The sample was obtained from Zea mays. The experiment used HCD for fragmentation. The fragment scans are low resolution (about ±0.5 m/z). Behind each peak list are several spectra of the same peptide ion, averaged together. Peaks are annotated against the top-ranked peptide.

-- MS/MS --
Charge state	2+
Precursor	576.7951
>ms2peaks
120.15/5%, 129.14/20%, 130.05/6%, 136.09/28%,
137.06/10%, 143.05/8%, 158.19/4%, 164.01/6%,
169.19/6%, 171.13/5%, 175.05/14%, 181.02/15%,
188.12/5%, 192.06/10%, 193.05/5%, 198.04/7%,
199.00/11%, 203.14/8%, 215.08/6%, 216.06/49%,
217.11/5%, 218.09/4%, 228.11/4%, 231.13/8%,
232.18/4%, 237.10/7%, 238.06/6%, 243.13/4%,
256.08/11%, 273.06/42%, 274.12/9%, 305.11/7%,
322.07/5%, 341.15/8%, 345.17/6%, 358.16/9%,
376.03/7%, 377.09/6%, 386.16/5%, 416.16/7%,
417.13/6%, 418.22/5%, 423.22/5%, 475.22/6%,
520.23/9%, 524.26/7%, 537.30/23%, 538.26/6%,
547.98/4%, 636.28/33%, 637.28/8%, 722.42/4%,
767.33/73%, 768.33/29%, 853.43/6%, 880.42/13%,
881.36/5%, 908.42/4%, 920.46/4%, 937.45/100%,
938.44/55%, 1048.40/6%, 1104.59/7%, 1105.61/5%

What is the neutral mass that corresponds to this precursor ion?
1151.576 Da, the result of (m/z minus 1.00728) times 2.

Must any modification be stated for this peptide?
The answer is no.

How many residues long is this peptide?
10 residues.

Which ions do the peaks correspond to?
937.45 -> y8+; 767.33 -> y6+; 938.44 -> y8+ isotope; 216.06 -> b2+; 273.06 -> b3+; 636.28 -> y5+; 768.33 -> y6+ isotope; 537.30 -> y4+; 175.05 -> y1+; 880.42 -> y7+; 256.08 -> b3-NH3+; 199.00 -> b2-NH3+; 520.23 -> y4-NH3+; 358.16 -> a4+; 637.28 -> y5+ isotope; 305.11 -> y2-NH3+; 198.04 -> b2-H2O+; 1048.40 -> y9-NH3+; 538.26 -> y4+ isotope; 386.16 -> b4+; 120.15 -> imm(F); 423.22 -> y3+; 188.12 -> a2+; 322.07 -> y2+; 881.36 -> y7+ isotope; 920.46 -> y8-NH3+

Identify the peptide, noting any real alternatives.
SQGIMVNTFR (0.99)

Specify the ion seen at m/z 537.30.
Peak at m/z 537.30, assigned y4+: the last 4 residues (NTFR), charge 1+.

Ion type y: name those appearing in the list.
y1, y2, y3, y4, y5, y6, y7 and y8.